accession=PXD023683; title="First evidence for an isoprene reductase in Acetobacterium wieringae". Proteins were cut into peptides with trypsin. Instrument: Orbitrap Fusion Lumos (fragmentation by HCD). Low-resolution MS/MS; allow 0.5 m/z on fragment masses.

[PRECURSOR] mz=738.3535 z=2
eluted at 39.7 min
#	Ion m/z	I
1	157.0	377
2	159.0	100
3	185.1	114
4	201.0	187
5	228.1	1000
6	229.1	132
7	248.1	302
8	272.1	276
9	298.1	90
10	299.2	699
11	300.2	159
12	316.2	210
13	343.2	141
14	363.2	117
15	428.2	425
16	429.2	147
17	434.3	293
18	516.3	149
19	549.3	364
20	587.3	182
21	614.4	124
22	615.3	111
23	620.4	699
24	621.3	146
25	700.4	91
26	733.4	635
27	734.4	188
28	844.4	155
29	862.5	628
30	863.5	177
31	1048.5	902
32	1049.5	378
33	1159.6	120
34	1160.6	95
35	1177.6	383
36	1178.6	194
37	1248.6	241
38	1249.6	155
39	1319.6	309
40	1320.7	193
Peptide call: [+43.0058]-IAAEWEIADADTK [probable, 90%]
Molecular formula: C64H98N16O24
Monoisotopic mass: 1474.6940 Da
Explained intensity: 84%
Cleavages seen: 11 of 12
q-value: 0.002
Precursor neutral mass: 1474.692 Da
Order not fixed by the main ion series: T12-K13
Interpreted peaks:
157.0  b1
159.0  imm. W
228.1  b2
248.1  y2
299.2  b3
363.2  y3
428.2  b4
429.2  b4 13C
434.3  y4
549.3  y5
614.4  b5
620.4  y6
621.3  y6 13C
733.4  y7
734.4  y7 13C
844.4  y8-H2O
862.5  y8
863.5  y8 13C
1048.5  y9
1049.5  y9 13C
1159.6  y10-H2O
1160.6  y10-H2O 13C
1177.6  y10
1178.6  y10 13C
1248.6  y11
1249.6  y11 13C
1319.6  y12
1320.7  y12 13C